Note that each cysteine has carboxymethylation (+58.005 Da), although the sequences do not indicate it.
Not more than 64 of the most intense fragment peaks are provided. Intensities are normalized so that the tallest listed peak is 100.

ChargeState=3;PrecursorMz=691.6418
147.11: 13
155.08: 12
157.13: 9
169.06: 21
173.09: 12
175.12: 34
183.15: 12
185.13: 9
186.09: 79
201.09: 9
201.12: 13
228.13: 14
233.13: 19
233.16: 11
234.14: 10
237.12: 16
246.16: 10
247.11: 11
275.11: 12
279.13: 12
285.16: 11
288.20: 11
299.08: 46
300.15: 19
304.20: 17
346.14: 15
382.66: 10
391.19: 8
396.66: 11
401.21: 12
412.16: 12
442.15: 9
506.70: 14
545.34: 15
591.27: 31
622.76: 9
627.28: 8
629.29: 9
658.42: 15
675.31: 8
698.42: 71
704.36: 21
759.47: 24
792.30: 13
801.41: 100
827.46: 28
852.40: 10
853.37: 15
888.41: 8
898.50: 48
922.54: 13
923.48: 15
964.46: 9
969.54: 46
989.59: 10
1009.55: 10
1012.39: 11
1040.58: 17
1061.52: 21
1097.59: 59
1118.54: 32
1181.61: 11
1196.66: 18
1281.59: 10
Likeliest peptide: CHLQDHYGPYPLAESER (0.99)
Modifications: only the fixed ones
Molecular formula: C90H129N25O30S
Backbone bonds with an ion: 10 of 16
Neutral mass: 2071.904 Da
Peak assignments:
  801.41 y7
  299.08 b2
  175.12 y1
  1118.54 y10
  591.27 y5
  704.36 y6
  1061.52 y9
  506.70 b8²⁺
  792.30 b6
  412.16 b3
  401.21 y7²⁺
  396.66 b6²⁺
  1012.39 b8
  391.19 y3
Probably co-isolated: GQVGAAAEPAELIR, charge 2, m/z 691.37; its peaks: b2 186.09, y2 288.20, y6 698.42, y7 827.46, y8 898.50, y9 969.54, y11 1097.59, y12 1196.66

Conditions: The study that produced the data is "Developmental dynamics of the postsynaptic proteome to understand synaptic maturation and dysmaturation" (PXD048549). Species in the dataset: Callithrix jacchus and Mus musculus. Conditions of this sample: health: normal; time: adult; extract: postsynaptic density fraction. Digestion was done with trypsin. Run on Q Exactive HF-X, fragmented with HCD.